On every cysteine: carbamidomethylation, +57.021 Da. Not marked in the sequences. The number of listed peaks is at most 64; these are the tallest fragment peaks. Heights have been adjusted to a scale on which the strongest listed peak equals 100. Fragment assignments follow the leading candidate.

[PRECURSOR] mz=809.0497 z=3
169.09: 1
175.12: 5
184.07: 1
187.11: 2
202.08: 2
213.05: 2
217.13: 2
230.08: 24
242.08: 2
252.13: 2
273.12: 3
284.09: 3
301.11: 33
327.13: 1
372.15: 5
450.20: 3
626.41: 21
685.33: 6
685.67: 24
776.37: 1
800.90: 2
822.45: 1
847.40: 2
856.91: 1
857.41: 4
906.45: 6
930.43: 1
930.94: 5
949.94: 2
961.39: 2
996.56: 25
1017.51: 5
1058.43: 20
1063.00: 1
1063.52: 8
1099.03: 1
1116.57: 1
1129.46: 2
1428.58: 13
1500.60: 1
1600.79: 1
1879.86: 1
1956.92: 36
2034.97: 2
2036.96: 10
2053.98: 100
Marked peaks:
- 175.12: y_1
- 626.41: y_5
- 996.56: y_9
- 856.91: y_16²⁺
- 930.43: y_17²⁺
- 1956.92: y_18
- 2053.98: y_19
- 1063.00: y_20²⁺
- 230.08: b_2
- 301.11: b_3
- 372.15: b_4
- 1500.60: b_15
- 2036.96: y_19-NH3
- 213.05: b_2-NH3
- 284.09: b_3-NH3
- 202.08: a_2
- 273.12: a_3
Peptide candidates: {"NDAAPPFWN[-17.0265]GFGGDAPSDVPVRR": 0.35}

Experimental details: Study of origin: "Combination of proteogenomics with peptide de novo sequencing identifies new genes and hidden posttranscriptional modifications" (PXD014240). Organism of origin: Sordaria macrospora. Recorded for this sample: strain: R19027 (wild type); genotype: wild type; genome: PRJNA391581; material: mycelium; time: 7 days; medium: BMM liquid medium; method: trypsin digestion, pH 8. The protease here was trypsin.